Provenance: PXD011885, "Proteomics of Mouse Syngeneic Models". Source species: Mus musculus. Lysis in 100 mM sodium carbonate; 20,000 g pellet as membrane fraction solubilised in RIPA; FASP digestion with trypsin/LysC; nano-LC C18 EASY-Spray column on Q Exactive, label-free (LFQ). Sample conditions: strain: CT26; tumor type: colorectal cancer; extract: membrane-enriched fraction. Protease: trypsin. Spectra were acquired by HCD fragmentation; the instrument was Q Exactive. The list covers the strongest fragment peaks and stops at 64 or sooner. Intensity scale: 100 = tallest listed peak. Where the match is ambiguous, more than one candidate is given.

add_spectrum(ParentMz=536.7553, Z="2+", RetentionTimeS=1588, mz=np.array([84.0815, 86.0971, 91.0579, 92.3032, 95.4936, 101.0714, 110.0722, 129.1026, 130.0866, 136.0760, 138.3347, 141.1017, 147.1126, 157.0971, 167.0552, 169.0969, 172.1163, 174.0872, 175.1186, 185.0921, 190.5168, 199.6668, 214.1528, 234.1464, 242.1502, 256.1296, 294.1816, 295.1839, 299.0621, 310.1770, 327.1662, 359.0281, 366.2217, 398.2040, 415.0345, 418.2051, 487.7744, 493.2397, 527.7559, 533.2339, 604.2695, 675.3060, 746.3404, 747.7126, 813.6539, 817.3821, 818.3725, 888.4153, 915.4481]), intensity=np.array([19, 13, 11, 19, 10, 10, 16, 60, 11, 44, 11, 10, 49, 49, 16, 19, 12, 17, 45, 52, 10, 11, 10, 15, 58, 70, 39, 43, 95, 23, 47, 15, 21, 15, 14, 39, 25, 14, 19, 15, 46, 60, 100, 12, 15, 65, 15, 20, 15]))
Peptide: SPAAAAADGGER
How sure: 99%
Mods: none | Chemical formula: C42H69N15O18 | Error: +1.4 ppm | Explained intensity: 46% | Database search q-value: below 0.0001 | From protein: Nuclear envelope pore membrane protein POM 121 (Pom121, Q8K3Z9) | Protein's organism: Mus musculus | Measured neutral mass: 1071.496 Da
Annotated peaks: {"175.1186": "y1", "418.2051": "y4", "533.2339": "y5", "604.2695": "y6", "675.3060": "y7", "746.3404": "y8", "817.3821": "y9", "888.4153": "y10", "493.2397": "y11^2", "185.0921": "b2", "256.1296": "b3", "327.1662": "b4", "398.2040": "b5", "157.0971": "a2", "141.1017": "PA-CO internal", "169.0969": "PA internal"}